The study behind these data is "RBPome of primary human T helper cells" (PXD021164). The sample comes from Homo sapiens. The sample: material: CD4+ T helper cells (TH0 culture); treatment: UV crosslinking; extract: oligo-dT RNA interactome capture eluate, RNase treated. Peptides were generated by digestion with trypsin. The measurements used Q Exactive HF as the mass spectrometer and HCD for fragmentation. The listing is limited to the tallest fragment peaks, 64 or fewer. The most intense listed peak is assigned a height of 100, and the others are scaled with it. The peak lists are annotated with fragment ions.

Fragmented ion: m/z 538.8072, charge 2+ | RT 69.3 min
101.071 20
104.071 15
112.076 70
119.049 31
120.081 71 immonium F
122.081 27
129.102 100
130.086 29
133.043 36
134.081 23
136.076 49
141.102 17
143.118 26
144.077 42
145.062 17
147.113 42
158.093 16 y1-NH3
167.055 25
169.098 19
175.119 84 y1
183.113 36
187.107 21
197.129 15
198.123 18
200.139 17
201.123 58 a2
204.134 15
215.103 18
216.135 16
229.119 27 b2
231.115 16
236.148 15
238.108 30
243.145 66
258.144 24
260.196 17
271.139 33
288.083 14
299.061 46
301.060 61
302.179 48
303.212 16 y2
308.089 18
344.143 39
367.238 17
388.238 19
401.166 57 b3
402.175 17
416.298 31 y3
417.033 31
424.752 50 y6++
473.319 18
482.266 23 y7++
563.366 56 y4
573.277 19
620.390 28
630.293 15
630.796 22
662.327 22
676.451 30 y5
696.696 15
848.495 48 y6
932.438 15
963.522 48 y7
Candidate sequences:
  LDD[Carbamidomethyl]LFLKR	more likely than not
Neutral mass: 1075.600 Da